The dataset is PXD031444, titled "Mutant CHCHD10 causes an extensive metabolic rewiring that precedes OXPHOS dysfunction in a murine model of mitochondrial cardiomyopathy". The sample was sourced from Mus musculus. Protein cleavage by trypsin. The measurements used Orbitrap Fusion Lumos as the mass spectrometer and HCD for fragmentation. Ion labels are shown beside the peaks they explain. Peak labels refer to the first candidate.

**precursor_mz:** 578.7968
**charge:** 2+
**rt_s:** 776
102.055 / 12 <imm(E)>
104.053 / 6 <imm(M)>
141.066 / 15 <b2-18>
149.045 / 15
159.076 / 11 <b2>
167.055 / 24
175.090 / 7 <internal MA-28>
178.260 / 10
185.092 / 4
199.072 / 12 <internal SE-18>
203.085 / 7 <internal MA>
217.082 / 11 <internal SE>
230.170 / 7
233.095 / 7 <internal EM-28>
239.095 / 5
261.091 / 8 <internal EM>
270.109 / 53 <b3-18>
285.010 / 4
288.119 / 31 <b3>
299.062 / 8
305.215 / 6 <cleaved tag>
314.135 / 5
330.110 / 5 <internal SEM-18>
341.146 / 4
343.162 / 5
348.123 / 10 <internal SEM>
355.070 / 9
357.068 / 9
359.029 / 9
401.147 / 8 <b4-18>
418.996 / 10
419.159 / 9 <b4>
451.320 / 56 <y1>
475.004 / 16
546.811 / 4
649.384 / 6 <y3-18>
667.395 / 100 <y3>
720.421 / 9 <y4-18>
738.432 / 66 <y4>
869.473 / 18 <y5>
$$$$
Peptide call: ASEMASEK[TMTpro]
Confidence: 99%
PTMs: a TMTpro tag on K8; Calculated mass: 1155.5766 Da; Explained intensity: 76%; Order taken from the database: A1-S2, S6-E7